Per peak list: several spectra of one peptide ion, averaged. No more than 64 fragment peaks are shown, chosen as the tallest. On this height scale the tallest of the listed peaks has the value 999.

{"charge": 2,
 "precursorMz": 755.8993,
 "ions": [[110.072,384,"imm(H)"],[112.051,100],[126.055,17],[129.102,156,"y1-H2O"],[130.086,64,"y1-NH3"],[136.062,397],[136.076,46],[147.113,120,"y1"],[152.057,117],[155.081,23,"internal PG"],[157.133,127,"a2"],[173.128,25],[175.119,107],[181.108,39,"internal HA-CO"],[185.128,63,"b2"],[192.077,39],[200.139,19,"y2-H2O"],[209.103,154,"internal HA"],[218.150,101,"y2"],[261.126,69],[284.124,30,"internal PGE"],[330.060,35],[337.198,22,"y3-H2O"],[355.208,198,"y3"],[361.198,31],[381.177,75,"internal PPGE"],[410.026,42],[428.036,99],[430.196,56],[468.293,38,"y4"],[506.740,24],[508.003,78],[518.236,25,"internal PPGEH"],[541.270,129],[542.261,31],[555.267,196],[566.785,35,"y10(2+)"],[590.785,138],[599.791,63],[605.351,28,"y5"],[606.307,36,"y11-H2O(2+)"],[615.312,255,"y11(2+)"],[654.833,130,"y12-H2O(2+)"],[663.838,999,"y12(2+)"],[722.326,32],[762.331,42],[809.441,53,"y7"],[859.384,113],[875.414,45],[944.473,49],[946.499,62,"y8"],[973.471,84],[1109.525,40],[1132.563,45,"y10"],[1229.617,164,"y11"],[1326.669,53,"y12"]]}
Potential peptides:
#1 ALPPGEHGFHIHAK (prob. 99%)
Modifications: none
Calculated monoisotopic mass: 1509.7841 Da
Backbone bonds with an ion: 10 of 13
Order not fixed by the main ion series: A1-L2, G5-E6, G8-F9

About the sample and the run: The origin of the sample is Escherichia coli. Frag. method: HCD.